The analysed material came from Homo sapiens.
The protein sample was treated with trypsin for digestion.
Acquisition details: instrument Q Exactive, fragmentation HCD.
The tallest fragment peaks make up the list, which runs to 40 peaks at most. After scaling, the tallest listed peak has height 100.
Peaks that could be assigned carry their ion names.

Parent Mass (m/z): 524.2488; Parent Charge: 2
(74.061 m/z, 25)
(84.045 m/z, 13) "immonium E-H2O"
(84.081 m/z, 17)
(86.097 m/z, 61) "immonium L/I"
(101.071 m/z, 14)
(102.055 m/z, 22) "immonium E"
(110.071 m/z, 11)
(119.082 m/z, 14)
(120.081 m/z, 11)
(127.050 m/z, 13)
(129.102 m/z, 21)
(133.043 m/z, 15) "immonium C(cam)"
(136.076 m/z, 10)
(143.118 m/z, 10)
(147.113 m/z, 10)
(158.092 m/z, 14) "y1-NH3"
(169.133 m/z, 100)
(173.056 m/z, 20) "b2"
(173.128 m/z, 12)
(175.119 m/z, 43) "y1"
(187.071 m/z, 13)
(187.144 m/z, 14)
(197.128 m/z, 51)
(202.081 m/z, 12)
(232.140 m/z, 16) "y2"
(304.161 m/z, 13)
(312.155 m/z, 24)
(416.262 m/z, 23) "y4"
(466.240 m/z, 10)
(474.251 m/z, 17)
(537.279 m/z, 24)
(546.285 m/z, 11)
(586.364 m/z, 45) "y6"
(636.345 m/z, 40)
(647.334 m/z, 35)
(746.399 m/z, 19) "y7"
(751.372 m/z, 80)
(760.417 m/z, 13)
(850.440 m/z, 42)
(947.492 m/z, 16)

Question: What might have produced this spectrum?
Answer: GDEC(cam)GLALGR
Estimated probability: 0.99
Other contenders: -

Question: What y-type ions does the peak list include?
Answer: y1, y2, y4, y6 and y7.

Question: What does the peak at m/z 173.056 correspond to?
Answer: Ion b2 is the peak at m/z 173.056: the first 2 residues (GD), charge 1+.

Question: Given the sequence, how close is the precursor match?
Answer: Referenced to the computed m/z of 524.2480, the error is +1.5 ppm.